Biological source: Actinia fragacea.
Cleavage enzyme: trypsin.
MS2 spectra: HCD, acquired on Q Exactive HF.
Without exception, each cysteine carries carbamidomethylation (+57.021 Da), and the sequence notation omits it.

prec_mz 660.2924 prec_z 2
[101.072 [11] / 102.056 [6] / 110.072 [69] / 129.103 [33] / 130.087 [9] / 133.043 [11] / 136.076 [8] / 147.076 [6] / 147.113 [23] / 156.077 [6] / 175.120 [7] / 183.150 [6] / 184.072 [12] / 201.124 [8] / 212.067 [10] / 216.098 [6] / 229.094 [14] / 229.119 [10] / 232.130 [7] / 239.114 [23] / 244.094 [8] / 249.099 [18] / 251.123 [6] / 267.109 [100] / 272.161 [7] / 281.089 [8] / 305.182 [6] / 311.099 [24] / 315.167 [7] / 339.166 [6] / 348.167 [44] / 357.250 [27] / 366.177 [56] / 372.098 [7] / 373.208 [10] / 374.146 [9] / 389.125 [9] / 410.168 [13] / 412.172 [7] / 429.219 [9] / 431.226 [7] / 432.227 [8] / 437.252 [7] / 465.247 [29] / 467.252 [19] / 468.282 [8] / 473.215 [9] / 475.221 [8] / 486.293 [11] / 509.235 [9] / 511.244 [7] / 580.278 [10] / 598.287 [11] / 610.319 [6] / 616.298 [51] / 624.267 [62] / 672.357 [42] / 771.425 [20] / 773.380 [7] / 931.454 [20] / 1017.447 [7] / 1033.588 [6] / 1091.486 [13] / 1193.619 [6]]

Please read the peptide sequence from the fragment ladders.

The precursor is at m/z 660.2924, its charge is 2+, and its neutral mass is 1318.570 Da.

y fragments, read from the C-terminus, starting with one water and one proton (19.018):
y1 147.113: +128.095 = K
y3 357.250: +210.137 = possibly L/I + P
y4 486.293: +129.043 = E
y? 672.357: +186.064 = possibly W, or A + D, or E + G
y? 771.425: +99.068 = V
y? 931.454: +160.029 = C(+57.02)
y? 1091.486: +160.032 = C(+57.02)
End of the y ladder to MH+: 228.09 = possibly D + L/I, or E + V, or M + P, or N + N

b-ion series, N-terminus onward, starting at 1.007 (a proton):
b2 229.094: +228.087 = possibly M + P, or N + N
b3 389.125: +160.031 = C(+57.02)

These singly charged ions give only part of the sequence: [228.087]CCV[186.064]E[210.137]K.

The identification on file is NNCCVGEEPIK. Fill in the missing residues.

228.087 = NN (calculated 228.086)
186.064 = GE (calculated 186.064)
210.137 = PI (calculated 210.137)
The peptide's calculated mass is 1318.565 Da.

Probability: 99%
Fragment matches: {"y1": 147.11, "y3": 357.25, "y4": 486.29, "y6": 672.36, "y7": 771.43, "y8": 931.45, "y9": 1091.49, "b2": 229.09, "b3": 389.13, "y1-H2O": 129.10, "y1-NH3": 130.09, "y4-H2O": 468.28, "b2-NH3": 212.07, "b3-NH3": 372.10, "E immonium": 102.06, "C(cam) immonium": 133.04}